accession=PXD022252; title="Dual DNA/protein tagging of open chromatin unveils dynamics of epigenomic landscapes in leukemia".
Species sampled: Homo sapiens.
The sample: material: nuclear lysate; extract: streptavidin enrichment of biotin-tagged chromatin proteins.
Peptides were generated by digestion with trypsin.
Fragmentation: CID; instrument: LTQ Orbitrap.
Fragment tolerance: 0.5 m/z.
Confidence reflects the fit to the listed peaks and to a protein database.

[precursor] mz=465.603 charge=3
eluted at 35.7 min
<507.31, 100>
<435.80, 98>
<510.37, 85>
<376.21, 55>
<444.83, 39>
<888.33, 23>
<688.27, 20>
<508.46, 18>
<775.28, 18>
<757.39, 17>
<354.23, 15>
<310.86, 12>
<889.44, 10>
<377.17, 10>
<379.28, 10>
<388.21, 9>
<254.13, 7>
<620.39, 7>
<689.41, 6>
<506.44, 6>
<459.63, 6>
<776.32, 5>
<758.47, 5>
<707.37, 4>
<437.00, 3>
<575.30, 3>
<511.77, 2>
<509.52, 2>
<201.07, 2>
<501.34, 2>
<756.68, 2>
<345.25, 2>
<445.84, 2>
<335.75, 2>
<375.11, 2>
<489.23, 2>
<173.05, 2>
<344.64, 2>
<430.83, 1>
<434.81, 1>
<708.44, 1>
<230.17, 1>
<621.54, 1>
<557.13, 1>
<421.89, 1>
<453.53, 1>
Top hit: (+229.16)-EESISLMK(+229.16) (confidence 0.99)
Mods: a TMT 6/10/11-plex tag on the N-terminus and a TMT 6/10/11-plex tag on K8 | Share of listed intensity explained: 93% | Cleavages seen: 5 of 7 | Protein match: Structural maintenance of chromosomes protein 3 (SMC3, Q9UQE7) | Position in protein: 173-180 | Protein's organism: Homo sapiens | Neutral mass: 1393.787 Da | Residues the ladder does not order: E1-S3
What each peak is: 254.13 (y2^2) | 310.86 (y3^2) | 354.23 (y4^2) | 376.21 (y1) | 377.17 (y1+i) | 379.28 (b5-18^2) | 388.21 (b5^2) | 435.80 (b6-18^2) | 444.83 (b6^2) | 459.63 (precursor-18^3) | 501.34 (b7-18^2) | 507.31 (y2) | 508.46 (y2+i) | 510.37 (b7^2) | 575.30 (b3) | 620.39 (y3) | 621.54 (y3+i) | 688.27 (b4) | 707.37 (y4) | 708.44 (y4+i) | 757.39 (b5-18) | 758.47 (b5-18+i) | 775.28 (b5) | 776.32 (b5+i) | 888.33 (b6) | 889.44 (b6+i)